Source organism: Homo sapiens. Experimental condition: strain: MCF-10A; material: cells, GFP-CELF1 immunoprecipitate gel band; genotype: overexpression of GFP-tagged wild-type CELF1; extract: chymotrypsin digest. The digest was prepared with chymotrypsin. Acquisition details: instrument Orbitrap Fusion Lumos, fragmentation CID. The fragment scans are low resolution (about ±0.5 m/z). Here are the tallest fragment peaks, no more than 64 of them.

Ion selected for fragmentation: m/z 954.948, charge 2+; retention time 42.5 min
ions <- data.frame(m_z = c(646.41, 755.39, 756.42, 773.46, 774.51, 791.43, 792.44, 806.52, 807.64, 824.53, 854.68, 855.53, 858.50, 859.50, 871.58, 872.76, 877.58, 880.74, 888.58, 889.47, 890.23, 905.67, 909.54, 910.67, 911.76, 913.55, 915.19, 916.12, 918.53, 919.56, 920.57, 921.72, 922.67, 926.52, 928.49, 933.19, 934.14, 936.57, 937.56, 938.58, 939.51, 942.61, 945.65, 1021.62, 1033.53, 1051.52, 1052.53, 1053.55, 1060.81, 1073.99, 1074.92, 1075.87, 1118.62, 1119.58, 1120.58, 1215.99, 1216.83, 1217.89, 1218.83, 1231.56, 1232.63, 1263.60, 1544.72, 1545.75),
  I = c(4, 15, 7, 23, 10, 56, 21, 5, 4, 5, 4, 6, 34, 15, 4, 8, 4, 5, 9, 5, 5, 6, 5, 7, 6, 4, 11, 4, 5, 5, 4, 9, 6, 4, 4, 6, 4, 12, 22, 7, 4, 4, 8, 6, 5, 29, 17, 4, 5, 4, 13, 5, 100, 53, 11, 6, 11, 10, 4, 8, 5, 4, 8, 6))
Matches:
#1 YSSPQDLPYPDPAIAQF: 90%
Elemental formula: C89H125N19O28
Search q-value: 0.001
Species: Homo sapiens
Observed mass: 1907.881 Da
Stretches of unproven order: Y1-L7, P10-D11, P12-I14, A15-F17
Peak assignments: 646.41 y6, 773.46 b7-H2O, 774.51 b7-H2O 13C, 791.43 b7, 792.44 b7 13C, 858.50 y8, 859.50 y8 13C, 888.58 b8, 889.47 b8 13C, 1021.62 y9, 1033.53 b9-H2O, 1051.52 b9, 1052.53 b9 13C, 1118.62 y10, 1119.58 y10 13C, 1263.60 b11, 1544.72 b14, 1545.75 b14 13C